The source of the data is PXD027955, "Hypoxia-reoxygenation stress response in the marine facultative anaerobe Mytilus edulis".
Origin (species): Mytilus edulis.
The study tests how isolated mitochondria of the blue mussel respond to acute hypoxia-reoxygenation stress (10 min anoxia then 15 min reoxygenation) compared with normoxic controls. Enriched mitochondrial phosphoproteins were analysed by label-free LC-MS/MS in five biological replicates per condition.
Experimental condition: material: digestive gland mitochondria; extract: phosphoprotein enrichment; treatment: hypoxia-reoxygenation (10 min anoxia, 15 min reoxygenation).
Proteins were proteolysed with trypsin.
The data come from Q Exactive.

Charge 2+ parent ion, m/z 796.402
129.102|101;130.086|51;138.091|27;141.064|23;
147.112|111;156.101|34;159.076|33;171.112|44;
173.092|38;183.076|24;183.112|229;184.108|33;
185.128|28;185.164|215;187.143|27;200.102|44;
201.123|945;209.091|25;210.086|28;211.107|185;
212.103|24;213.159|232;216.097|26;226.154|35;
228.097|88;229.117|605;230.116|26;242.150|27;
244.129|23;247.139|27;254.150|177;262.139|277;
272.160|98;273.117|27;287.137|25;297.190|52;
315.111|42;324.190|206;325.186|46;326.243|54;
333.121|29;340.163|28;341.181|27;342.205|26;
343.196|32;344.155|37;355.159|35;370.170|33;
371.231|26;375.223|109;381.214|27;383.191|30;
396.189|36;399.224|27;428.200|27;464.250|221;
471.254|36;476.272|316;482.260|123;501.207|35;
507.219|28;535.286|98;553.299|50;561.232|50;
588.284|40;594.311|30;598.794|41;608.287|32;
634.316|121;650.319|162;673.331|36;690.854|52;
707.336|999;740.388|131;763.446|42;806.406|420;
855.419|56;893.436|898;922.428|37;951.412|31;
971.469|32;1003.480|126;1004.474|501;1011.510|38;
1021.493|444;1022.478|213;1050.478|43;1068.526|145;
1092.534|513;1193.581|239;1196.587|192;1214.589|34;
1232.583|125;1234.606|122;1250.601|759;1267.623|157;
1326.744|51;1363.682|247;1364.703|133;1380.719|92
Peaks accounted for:
  147.112 y1
  262.139 y2
  375.223 y3
  476.272 y4
  650.319 y5
  707.336 y6
  806.406 y7
  893.436 y8
  1021.493 y9
  1092.534 y10
  1193.581 y11
  1250.601 y12
  1363.682 y13
  229.117 b2
  342.205 b3
  399.224 b4
  129.102 y1-H2O
  130.086 y1-NH3
  244.129 y2-H2O
  1003.480 y9-H2O
  1004.474 y9-NH3
  588.284 y11-H2O++
  1232.583 y12-H2O
  211.107 b2-H2O
  324.190 b3-H2O
  381.214 b4-H2O
  482.260 b5-H2O
  553.299 b6-H2O
  201.123 a2
  141.064 GT-H2O internal
  159.076 GT internal
  171.112 LG internal
  173.092 TA internal
  185.164 VL-CO internal
  200.102 AQ internal
  213.159 VL internal
  216.097 QS internal
  254.150 LGT-H2O internal
  272.160 LGT internal
  315.111 GC(+71.04)T-H2O internal
  333.121 GC(+71.04)T internal
  343.196 LGTA internal
Rank 1: EVLGTAQSVGC(+71.04)TIDK (probable, 90%)
Mods: propionamide on C11
Molecular formula: C66H114N18O25S
Bonds covered: 13 of 14
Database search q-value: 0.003
Protein: Large ribosomal subunit protein uL11 (MEDL_23283, A0A8S3RQP1)
Protein's organism: Mytilus edulis
Stretches of unproven order: E1-V2